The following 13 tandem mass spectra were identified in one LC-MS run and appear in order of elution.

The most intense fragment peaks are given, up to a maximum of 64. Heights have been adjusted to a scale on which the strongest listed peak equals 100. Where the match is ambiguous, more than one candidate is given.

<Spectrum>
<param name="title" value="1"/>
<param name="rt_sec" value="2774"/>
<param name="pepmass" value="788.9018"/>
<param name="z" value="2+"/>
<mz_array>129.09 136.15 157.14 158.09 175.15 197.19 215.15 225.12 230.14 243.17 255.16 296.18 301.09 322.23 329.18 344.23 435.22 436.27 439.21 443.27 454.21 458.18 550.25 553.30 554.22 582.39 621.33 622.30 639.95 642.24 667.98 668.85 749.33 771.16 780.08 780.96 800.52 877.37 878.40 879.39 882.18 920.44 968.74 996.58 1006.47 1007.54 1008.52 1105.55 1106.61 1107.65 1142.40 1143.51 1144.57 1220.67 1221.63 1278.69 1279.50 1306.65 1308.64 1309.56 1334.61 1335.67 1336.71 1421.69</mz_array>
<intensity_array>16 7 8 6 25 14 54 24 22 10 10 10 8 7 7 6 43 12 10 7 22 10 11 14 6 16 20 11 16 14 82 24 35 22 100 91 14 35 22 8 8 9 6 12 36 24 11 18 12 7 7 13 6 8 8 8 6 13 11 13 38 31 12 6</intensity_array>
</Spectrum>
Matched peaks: 157.14 is y1-H2O; 175.15 is y1; 215.15 is a2; 225.12 is b2-H2O; 243.17 is b2; 322.23 is y2; 329.18 is a4; 435.22 is y3; 436.27 is y3 13C; 439.21 is y7²⁺; 454.21 is b5-H2O; 550.25 is y4; 553.30 is b6-H2O or y9²⁺; 621.33 is y5; 622.30 is y5 13C; 667.98 is y12²⁺; 749.33 is y6; 780.08 is p-H2O²⁺; 877.37 is y7; 878.40 is y7 13C; 1006.47 is y8; 1007.54 is y8 13C; 1105.55 is y9; 1106.61 is y9 13C; 1142.40 is b11; 1220.67 is y10; 1221.63 is y10 13C; 1334.61 is y12; 1335.67 is y12 13C
Top candidate: EIGGDVEKQADLFR
Match confidence: 99%

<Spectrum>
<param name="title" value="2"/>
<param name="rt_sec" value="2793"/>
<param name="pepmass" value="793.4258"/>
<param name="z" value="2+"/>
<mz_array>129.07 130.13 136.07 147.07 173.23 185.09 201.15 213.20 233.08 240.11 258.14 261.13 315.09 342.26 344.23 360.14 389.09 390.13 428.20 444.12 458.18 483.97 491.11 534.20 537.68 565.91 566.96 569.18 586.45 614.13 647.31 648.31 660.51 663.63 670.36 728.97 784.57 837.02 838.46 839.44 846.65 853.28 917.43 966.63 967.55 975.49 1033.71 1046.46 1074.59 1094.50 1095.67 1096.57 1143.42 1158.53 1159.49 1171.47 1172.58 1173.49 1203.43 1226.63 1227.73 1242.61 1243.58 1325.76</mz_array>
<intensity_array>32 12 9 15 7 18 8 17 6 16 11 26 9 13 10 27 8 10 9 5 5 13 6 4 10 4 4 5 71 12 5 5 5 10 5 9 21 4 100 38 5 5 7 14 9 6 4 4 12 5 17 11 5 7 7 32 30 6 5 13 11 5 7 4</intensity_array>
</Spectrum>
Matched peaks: 233.08 is a2; 261.13 is b2; 342.26 is b3-H2O; 360.14 is b3; 483.97 is y9²⁺; 491.11 is b4; 614.13 is y11²⁺; 663.63 is y12²⁺; 728.97 is y13²⁺; 784.57 is p-H2O²⁺; 838.46 is y8; 839.44 is y8 13C; 966.63 is y9; 967.55 is y9 13C; 1095.67 is y10; 1096.57 is y10 13C; 1226.63 is y11; 1227.73 is y11 13C; 1325.76 is y12
Top candidate: EMVMEKPSPLLVGR
Match confidence: 99%

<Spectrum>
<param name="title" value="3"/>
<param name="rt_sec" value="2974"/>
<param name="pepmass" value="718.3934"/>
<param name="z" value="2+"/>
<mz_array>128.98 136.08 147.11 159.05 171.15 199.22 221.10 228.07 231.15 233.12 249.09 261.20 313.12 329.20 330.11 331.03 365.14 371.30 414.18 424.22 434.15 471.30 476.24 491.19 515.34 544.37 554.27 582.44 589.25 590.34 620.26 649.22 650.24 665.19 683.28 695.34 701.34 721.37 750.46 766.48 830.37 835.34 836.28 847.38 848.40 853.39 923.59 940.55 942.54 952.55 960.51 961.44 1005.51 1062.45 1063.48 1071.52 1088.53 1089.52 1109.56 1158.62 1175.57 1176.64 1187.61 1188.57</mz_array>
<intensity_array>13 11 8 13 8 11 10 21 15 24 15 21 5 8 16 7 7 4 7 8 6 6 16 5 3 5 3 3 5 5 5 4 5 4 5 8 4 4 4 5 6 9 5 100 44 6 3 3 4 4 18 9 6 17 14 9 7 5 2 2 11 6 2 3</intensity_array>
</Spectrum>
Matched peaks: 128.98 is y1-H2O; 147.11 is y1; 221.10 is a2; 228.07 is y2-H2O; 231.15 is b2-H2O; 249.09 is b2; 330.11 is b3-H2O; 424.22 is y8²⁺; 434.15 is y4; 476.24 is b4; 544.37 is y5-H2O; 589.25 is b5; 750.46 is y7; 830.37 is y8-NH3; 847.38 is y8; 848.40 is y8 13C; 942.54 is y9-H2O; 960.51 is y9; 961.44 is y9 13C; 1071.52 is y10-NH3; 1088.53 is y10; 1089.52 is y10 13C; 1187.61 is y11
Top candidate: FTVQIPTSQTSVK
Match confidence: 99%

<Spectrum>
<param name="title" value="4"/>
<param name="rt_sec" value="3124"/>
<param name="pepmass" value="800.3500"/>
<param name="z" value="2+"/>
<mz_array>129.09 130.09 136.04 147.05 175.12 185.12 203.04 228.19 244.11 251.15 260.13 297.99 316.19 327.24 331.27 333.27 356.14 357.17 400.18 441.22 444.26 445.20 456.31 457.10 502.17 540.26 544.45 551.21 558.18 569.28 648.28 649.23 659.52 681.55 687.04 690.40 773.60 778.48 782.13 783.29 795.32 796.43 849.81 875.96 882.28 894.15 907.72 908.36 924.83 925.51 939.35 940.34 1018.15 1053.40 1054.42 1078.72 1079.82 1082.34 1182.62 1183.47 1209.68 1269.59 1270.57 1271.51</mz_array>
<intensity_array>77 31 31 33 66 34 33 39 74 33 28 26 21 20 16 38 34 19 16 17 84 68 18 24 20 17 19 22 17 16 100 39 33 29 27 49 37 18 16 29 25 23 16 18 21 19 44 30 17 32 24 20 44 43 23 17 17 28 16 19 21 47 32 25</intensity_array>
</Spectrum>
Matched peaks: 129.09 is y1-H2O; 147.05 is y1; 175.12 is a2; 185.12 is b2-H2O; 203.04 is b2; 333.27 is y2; 400.18 is b4-H2O; 551.21 is y4; 648.28 is y5; 649.23 is y5 13C; 795.32 is y6; 882.28 is y7; 939.35 is y8; 1053.40 is y9; 1054.42 is y9 13C; 1182.62 is y10; 1269.59 is y11; 1270.57 is y11 13C
Top candidate: AMQSENGSFPSMWK
Match confidence: 99%

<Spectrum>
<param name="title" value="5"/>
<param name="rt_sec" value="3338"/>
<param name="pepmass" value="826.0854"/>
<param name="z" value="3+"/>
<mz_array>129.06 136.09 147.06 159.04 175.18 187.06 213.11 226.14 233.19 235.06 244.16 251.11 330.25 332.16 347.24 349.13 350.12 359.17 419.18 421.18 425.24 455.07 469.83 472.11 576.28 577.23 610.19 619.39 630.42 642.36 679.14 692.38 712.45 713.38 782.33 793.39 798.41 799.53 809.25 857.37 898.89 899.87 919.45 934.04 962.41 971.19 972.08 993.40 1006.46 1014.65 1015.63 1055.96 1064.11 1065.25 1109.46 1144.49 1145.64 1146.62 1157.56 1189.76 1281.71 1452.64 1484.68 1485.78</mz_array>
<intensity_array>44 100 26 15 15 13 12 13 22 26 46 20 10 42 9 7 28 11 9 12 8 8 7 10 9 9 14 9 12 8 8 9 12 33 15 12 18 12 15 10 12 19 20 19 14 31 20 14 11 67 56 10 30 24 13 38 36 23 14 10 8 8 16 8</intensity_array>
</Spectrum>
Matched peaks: 129.06 is y1-H2O; 136.09 is Y immonium; 147.06 is y1; 159.04 is a2; 187.06 is b2; 330.25 is y3-NH3; 332.16 is b3-H2O; 347.24 is y3; 350.12 is b3; 421.18 is a4; 576.28 is y5; 793.39 is y22³⁺; 898.89 is y16²⁺; 919.45 is y8; 971.19 is y18²⁺; 993.40 is b10; 1014.65 is y19²⁺; 1064.11 is y20²⁺; 1109.46 is b21²⁺; 1144.49 is y10; 1281.71 is y11
Top candidate: VSYVSGSSLLTTHPQPMDQTSLK
Match confidence: 99%

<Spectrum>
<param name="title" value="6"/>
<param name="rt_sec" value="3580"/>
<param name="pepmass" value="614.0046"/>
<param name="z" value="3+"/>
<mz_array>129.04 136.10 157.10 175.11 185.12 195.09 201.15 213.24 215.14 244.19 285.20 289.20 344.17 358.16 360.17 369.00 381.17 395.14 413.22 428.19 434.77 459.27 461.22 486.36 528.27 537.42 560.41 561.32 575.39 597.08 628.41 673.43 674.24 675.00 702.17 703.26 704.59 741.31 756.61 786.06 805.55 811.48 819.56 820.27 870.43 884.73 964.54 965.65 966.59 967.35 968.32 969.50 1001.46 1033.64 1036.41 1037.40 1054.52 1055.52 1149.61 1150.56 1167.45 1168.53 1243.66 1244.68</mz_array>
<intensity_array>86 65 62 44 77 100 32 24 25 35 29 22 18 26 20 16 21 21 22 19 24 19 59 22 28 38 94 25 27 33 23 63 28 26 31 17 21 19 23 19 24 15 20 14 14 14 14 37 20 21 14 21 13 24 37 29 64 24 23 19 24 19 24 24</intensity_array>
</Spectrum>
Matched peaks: 129.04 is y1-H2O; 157.10 is a2; 185.12 is b2; 201.15 is y2-NH3; 285.20 is a3; 289.20 is y3; 360.17 is y4; 461.22 is y5; 560.41 is y6; 561.32 is y6 13C; 575.39 is b11-H2O²⁺; 673.43 is y7; 674.24 is y7 13C; 819.56 is y16-H2O²⁺; 967.35 is b9; 968.32 is b9 13C; 1054.52 is b10; 1055.52 is b10 13C; 1149.61 is b11-H2O; 1150.56 is b11-H2O 13C; 1167.45 is b11; 1168.53 is b11 13C; 1243.66 is y13
Top candidate: ALQFHPSADSLLVTAAAK
Match confidence: 99%

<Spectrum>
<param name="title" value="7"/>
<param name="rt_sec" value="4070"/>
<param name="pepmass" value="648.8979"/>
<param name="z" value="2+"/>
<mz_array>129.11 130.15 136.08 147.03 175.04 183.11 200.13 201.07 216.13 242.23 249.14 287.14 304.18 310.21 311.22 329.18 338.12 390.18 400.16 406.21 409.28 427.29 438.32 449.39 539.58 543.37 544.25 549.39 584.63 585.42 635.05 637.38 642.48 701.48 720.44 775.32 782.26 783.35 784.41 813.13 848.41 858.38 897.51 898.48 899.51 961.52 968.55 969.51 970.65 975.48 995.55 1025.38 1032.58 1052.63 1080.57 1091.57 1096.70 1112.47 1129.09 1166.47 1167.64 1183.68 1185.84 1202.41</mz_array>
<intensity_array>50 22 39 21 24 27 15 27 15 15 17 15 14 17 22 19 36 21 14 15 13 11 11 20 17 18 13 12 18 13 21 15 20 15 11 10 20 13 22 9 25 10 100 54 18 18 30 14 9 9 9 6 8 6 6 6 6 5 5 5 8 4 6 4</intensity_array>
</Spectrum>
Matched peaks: 129.11 is y1-H2O; 147.03 is y1; 183.11 is b2-H2O; 201.07 is b2; 242.23 is y2-H2O; 311.22 is b3-H2O; 329.18 is b3; 400.16 is b4; 449.39 is y8²⁺; 701.48 is y6; 897.51 is y8; 898.48 is y8 13C; 968.55 is y9; 969.51 is y9 13C; 1096.70 is y10; 1183.68 is y11
Top candidate: LSQAPVLQSLLK
Match confidence: 99%

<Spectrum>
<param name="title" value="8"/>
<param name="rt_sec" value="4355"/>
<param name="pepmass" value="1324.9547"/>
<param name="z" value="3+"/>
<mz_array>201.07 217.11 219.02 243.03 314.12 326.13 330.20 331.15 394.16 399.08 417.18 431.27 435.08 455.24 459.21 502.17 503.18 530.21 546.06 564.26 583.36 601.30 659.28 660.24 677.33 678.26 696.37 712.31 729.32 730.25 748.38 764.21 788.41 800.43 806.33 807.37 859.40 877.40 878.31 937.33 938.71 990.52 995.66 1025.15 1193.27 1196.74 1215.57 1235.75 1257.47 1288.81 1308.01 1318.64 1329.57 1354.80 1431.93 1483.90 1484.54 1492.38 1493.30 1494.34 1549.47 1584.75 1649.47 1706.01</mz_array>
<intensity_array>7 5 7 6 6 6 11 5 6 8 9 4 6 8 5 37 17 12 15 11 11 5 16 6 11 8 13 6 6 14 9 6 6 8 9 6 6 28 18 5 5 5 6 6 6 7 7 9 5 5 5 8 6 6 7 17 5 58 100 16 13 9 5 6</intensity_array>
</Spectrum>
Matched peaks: 201.07 is b2; 330.20 is b3-H2O; 417.18 is b4-H2O; 435.08 is b4; 502.17 is y4; 564.26 is b5; 583.36 is y5-H2O; 601.30 is y5; 659.28 is b6-H2O; 660.24 is b6-H2O 13C; 677.33 is b6; 712.31 is y6-NH3; 729.32 is y6; 788.41 is b7-H2O; 800.43 is y7; 806.33 is b7; 807.37 is b7 13C; 859.40 is b8-H2O; 877.40 is b8; 878.31 is b8 13C; 990.52 is b9; 1329.57 is y23²⁺; 1492.38 is y26²⁺; 1584.75 is y28²⁺
Top candidate: EAFSEIEAIPVEEQIETTETTEATEEEHAKVPEEK
Match confidence: 90%

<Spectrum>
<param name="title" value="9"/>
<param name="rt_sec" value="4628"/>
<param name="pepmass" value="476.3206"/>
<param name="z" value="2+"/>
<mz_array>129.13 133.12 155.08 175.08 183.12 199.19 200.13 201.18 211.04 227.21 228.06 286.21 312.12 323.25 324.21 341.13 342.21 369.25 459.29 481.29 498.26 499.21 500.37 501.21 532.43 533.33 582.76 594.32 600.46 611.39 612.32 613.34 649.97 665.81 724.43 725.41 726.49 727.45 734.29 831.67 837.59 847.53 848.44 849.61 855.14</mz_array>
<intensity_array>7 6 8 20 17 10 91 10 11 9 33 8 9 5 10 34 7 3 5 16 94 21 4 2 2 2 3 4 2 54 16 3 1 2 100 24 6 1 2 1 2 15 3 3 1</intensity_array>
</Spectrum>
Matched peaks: 175.08 is y1; 200.13 is a2; 211.04 is b2-NH3; 228.06 is b2; 323.25 is b3-H2O; 324.21 is b3-NH3; 341.13 is b3; 481.29 is y4-NH3; 498.26 is y4; 499.21 is y4 13C; 594.32 is y5-NH3; 611.39 is y5; 612.32 is y5 13C; 724.43 is y6; 725.41 is y6 13C
Top candidate: NLLIPLIR
Match confidence: 99%

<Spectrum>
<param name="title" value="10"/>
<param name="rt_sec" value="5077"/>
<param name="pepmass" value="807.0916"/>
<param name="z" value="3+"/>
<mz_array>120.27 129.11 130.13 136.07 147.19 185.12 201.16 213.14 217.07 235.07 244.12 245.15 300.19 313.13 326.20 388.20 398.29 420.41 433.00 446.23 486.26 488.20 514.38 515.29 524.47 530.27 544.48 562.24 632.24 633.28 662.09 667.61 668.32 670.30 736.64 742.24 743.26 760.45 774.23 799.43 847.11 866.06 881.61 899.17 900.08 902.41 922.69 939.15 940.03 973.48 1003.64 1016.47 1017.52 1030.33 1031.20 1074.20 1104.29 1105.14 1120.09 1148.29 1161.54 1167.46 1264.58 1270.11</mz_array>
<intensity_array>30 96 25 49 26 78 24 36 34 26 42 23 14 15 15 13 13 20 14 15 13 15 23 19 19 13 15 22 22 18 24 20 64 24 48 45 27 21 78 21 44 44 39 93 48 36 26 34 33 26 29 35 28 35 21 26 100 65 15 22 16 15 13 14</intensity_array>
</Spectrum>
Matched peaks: 129.11 is y1-H2O; 147.19 is y1; 185.12 is a2; 213.14 is b2; 300.19 is b3; 388.20 is y3-H2O or y10³⁺; 446.23 is y8²⁺; 524.47 is y9²⁺; 736.64 is y19³⁺; 760.45 is y13²⁺; 774.23 is y20³⁺; 799.43 is b14-H2O²⁺; 866.06 is b15²⁺; 881.61 is y15²⁺; 922.69 is b16²⁺; 939.15 is y16²⁺; 1104.29 is y19²⁺
Top candidate: VISDKDLEMLLDRSDLVAQMK
Match confidence: 99%

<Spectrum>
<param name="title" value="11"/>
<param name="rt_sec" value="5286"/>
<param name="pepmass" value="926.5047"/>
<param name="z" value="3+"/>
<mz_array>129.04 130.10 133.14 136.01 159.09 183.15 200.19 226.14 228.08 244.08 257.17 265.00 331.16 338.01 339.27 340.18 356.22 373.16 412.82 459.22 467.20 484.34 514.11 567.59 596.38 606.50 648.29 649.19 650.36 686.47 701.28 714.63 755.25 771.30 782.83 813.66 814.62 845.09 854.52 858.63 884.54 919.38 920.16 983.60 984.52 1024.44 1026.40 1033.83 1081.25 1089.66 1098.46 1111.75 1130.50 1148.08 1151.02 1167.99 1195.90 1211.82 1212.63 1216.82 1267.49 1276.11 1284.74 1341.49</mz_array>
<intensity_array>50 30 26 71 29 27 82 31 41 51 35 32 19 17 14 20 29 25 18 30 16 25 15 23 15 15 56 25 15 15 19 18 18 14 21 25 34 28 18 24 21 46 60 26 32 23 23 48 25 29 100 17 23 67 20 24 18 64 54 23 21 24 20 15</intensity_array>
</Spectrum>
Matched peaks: 129.04 is y1-H2O; 200.19 is a2; 228.08 is b2; 356.22 is b3; 467.20 is b4-NH3; 484.34 is b4; 648.29 is y5; 649.19 is y5 13C; 701.28 is y6-H2O; 814.62 is y14²⁺; 919.38 is y16²⁺; 984.52 is y17²⁺; 1033.83 is y18²⁺; 1098.46 is y19²⁺; 1148.08 is y20²⁺; 1211.82 is y21²⁺; 1276.11 is y22²⁺
Top candidate: NIQQVEVEPLPRPVLQAFAPQFEK
Match confidence: 90%

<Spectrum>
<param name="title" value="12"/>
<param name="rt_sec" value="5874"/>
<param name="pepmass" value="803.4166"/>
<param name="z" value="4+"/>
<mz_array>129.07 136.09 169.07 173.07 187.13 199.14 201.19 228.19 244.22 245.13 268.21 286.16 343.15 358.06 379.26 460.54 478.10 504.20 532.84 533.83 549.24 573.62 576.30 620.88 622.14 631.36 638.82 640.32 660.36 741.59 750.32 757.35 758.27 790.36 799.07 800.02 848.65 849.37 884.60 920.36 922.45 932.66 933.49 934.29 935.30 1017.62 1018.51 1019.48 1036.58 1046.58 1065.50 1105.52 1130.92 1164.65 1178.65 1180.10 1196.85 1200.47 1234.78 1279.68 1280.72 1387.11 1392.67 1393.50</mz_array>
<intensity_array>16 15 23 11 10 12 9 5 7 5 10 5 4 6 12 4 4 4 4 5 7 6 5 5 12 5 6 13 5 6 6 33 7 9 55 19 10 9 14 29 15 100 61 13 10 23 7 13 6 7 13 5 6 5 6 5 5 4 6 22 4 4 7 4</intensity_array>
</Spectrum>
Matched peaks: 199.14 is b2; 268.21 is b3-H2O; 286.16 is b3; 478.10 is y3; 576.30 is y4-NH3; 622.14 is y16³⁺; 750.32 is b7; 848.65 is y14²⁺; 922.45 is y7; 932.66 is y16²⁺; 1017.62 is y18²⁺; 1036.58 is a10; 1046.58 is b10-H2O; 1065.50 is y19-H2O²⁺ or y19-NH3²⁺; 1178.65 is y21-H2O²⁺; 1234.78 is b12
Top candidate: VVSTFSESLNIGIPAVPTNSFQLESDFRR
Match confidence: 90%

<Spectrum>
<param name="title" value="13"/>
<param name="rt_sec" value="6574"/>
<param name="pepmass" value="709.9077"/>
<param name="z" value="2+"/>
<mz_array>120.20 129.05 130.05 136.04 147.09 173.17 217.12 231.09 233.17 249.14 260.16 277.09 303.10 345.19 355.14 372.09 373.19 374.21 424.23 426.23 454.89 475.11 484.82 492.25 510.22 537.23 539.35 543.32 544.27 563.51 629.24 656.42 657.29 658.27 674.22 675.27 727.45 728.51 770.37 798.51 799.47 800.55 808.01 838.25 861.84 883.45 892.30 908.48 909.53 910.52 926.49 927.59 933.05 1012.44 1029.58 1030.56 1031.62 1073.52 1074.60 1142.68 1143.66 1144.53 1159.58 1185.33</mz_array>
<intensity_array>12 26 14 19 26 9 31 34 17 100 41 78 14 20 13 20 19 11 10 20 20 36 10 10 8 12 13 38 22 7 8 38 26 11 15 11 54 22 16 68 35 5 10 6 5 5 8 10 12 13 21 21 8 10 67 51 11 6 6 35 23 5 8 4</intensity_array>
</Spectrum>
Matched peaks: 129.05 is y1-H2O; 147.09 is y1; 249.14 is a2; 260.16 is y2; 277.09 is b2; 355.14 is y3-H2O; 372.09 is b3-H2O; 475.11 is b4-H2O; 543.32 is y5; 656.42 is y6; 674.22 is b6-H2O; 727.45 is y7; 728.51 is y7 13C; 798.51 is y8; 799.47 is y8 13C; 909.53 is y9-NH3; 926.49 is y9; 1029.58 is y10; 1030.56 is y10 13C; 1142.68 is y11; 1143.66 is y11 13C; 1159.58 is b11
Top candidate: EFLCQAALGLILK
Match confidence: 99%

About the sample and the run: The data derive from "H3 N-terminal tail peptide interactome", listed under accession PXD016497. Species of origin: Xenopus laevis. Streptavidin beads carrying biotinylated H3.3 tail peptides incubated with interphase or mitotic egg extracts, washed, on-bead trypsin/LysC digestion, C18 StageTip desalting; RSLCnano nanoLC coupled to an Orbitrap Fusion Tribrid; Sequest HF search (Proteome Discoverer). Conditions of this sample: material: egg extract; extract: biotinylated H3.3 N-terminal tail peptide pull-down, streptavidin beads. The protease here was trypsin. Spectra were acquired by HCD fragmentation. Fragments were measured at unit resolution, so match them within 0.5 m/z.